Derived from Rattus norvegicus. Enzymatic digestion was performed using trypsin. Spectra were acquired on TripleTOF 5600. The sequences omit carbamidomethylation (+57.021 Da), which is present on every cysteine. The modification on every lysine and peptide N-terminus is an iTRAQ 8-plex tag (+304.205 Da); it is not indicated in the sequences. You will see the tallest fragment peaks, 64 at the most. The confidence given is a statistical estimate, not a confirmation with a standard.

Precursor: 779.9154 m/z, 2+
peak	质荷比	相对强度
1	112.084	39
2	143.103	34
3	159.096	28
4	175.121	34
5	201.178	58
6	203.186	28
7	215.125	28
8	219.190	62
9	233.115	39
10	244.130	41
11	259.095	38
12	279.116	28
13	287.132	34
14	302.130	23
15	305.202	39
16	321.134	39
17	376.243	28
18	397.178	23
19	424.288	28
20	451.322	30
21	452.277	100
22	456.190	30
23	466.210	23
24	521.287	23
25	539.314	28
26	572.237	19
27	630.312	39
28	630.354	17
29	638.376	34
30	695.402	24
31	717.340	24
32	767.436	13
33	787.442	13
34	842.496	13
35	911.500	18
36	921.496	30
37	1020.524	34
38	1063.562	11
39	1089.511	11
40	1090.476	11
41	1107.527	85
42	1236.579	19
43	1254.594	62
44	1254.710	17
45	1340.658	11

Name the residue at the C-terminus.
The residue is arginine (R).

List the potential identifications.
FSVGFSPASAER (99%)

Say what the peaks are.
112.084 immonium R-NH3, 175.121 y1, 244.130 SVG internal, 287.132 y2-NH3, 424.288 a1, 452.277 b1, 539.314 b2, 630.312 y6, 638.376 b3, 695.402 b4, 717.340 y7, 911.500 b6-H2O, 1020.524 y10, 1089.511 y11-H2O, 1107.527 y11

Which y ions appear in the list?
y1, y6, y7, y10 and y11.